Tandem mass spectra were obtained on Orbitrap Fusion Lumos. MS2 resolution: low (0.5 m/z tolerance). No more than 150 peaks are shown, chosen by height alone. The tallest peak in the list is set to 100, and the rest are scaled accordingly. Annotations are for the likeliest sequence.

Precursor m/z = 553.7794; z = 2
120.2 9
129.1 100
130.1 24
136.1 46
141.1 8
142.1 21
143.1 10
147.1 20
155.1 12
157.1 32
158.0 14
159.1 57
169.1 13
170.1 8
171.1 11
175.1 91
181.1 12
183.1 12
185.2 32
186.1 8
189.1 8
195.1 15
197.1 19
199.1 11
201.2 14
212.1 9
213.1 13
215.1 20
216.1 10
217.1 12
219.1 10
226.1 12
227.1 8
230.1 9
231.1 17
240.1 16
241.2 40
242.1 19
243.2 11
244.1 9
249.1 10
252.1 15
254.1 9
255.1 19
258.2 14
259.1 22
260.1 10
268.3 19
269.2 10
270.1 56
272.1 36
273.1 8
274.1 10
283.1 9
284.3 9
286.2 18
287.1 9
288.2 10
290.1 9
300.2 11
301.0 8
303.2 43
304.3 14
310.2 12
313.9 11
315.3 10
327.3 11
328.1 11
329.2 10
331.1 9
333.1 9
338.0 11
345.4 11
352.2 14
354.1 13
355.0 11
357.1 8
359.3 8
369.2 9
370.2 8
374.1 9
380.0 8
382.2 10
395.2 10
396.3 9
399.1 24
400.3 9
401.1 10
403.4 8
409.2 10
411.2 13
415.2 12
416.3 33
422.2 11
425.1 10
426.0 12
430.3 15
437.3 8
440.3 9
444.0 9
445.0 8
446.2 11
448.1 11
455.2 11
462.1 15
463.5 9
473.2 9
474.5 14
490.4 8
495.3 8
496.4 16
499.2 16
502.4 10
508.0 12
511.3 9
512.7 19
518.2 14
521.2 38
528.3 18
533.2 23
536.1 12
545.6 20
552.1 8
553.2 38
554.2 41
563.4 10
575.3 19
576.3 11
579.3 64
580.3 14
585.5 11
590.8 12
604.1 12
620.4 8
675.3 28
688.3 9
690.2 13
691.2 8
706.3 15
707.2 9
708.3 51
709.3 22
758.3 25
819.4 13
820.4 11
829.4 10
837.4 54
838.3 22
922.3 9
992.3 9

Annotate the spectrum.
129.1 is y1-18; 142.1 is b1; 147.1 is y1; 270.1 is b2; 303.2 is y2; 382.2 is b3-17; 399.1 is b3; 511.3 is b4-17; 528.3 is b4; 579.3 is y4; 580.3 is y4+i; 675.3 is b5; 708.3 is y5; 709.3 is y5+i; 837.4 is y6; 838.3 is y6+i

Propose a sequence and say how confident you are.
{"(+42.01)-VKEEM(+15.99)ERK": "highly likely"}

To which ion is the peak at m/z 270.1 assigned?
Peak at m/z 270.1, assigned b2: the first 2 residues (VK), charge 1+.

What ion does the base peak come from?
Ion y1-18 is the peak at m/z 129.1: the last residue (K), charge 1+ after loss of water.